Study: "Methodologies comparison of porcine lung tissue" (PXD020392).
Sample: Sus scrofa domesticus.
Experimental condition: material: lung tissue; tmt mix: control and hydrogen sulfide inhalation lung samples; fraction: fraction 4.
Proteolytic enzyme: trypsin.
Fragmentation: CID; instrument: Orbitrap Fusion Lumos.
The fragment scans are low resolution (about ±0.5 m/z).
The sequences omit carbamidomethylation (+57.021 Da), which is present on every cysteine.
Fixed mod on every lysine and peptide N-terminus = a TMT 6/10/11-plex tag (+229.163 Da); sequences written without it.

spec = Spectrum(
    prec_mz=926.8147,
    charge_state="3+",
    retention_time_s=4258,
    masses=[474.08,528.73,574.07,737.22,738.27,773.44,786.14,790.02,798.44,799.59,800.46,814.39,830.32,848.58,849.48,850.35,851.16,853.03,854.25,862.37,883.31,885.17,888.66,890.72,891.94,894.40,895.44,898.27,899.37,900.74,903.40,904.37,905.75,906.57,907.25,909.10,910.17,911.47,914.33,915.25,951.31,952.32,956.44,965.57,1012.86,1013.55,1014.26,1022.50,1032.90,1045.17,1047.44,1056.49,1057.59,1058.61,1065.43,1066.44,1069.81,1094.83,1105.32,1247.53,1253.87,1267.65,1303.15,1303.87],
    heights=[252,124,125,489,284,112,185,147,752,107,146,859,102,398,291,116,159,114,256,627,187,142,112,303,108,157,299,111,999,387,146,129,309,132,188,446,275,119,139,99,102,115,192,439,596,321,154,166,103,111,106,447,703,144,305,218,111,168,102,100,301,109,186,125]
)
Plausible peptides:
  VTELQQQPLCTSVNTIYDNAVR, 90%
Chemical formula: C116[13C]4H197N32[15N]O40S | Theoretical neutral mass: 2777.4221 Da | Explained intensity: 22% | Backbone bonds with an ion: 6 of 21 | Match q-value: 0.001
Peak assignments: 574.07 y5 | 737.22 y6 | 738.27 y6 13C | 800.46 b5 | 848.58 b13-H2O++ | 862.37 y15++ | 911.47 b6-NH3 | 914.33 b14++ | 951.31 y8 | 1047.44 y9-H2O | 1056.49 b7 | 1065.43 y9 | 1066.44 y9 13C